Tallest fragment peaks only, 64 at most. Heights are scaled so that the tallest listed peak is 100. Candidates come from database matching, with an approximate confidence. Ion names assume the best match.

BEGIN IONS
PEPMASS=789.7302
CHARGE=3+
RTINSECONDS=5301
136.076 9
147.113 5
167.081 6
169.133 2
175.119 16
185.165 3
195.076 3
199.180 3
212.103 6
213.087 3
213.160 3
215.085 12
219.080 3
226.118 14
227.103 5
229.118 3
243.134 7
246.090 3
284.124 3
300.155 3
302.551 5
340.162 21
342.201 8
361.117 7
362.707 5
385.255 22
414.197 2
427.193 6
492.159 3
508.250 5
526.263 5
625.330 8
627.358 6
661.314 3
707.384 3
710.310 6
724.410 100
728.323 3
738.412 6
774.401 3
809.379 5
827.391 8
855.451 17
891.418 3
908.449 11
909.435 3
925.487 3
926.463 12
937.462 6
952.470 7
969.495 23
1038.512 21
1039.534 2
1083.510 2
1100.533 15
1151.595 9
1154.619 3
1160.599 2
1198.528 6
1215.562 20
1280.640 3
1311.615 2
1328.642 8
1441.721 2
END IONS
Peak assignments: 175.119 y1 +R, 385.255 y3 +PL, 627.358 y5 +NQ, 724.410 y6 +P, 362.707 y6²⁺, 855.451 y7 +M, 969.495 y8 +N, 1100.533 y9 +M, 1215.562 y10 +D, 1328.642 y11 +I, 1441.721 y12 +I, 728.323 b7, 827.391 b8 +V, 926.463 b9 +V, 1039.534 b10 +I, 707.384 y6-NH3, 952.470 y8-NH3, 1083.510 y9-NH3, 1198.528 y10-NH3, 1311.615 y11-NH3, 213.087 b2-H2O, 284.124 b3-H2O, 710.310 b7-H2O, 809.379 b8-H2O, 908.449 b9-H2O, 909.435 b9-NH3, 185.165 int(VI-CO), 212.103 int(PN), 213.160 int(VI), 226.118 int(PQ), 229.118 int(ID), 246.090 int(MN), 340.162 int(PQN), 342.201 int(IID), 361.117 int(DMN), 427.193 int(PQNS), 492.159 int(DMNM), 526.263 int(PQNSV), 625.330 int(PQNSVV)
First choice: ETAPQNSVVIIDMNMPNQPLR (0.99)
Modifications: none | Precursor mass error: -1.5 ppm | Matched intensity: 75% | Backbone bonds with an ion: 12 of 20 | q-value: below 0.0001 | Source protein: Clathrin heavy chain (KK1_005682, A0A151U1D4) | Protein's organism: Cajanus cajan | Order not shown by the fragments: E1-S7, N17-Q18, P19-L20
Further peaks fit a co-eluting peptide: GELEITYLDEELR, 2+, precursor 790.40. Ions: 300.155 b3, 661.314 y5, 774.401 y6, 937.462 y7, 1038.512 y8, 1151.595 y9, 1280.640 y10

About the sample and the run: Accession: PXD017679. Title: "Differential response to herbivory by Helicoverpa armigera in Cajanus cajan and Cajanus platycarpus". The biological source of the sample is Cajanus cajan. The sample: material: leaf. Digestion enzyme: trypsin. Acquisition was done on Q Exactive HF.